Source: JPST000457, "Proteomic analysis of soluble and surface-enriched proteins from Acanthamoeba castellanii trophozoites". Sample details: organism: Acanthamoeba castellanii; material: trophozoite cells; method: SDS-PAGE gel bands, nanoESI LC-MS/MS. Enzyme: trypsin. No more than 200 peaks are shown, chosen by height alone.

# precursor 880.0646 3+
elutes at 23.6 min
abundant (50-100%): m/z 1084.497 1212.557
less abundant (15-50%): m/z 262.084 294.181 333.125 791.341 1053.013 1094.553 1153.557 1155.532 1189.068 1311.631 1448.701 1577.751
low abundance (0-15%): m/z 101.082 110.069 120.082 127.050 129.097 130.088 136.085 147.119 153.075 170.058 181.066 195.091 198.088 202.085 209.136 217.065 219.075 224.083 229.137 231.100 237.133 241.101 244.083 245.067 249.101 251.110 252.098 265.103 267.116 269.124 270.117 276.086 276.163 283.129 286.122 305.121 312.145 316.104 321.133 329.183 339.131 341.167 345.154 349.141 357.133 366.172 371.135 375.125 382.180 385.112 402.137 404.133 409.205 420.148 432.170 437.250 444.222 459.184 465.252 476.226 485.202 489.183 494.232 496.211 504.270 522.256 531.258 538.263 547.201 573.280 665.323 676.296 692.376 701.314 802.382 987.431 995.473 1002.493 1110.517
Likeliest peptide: unknown
Neutral mass: 2637.172 Da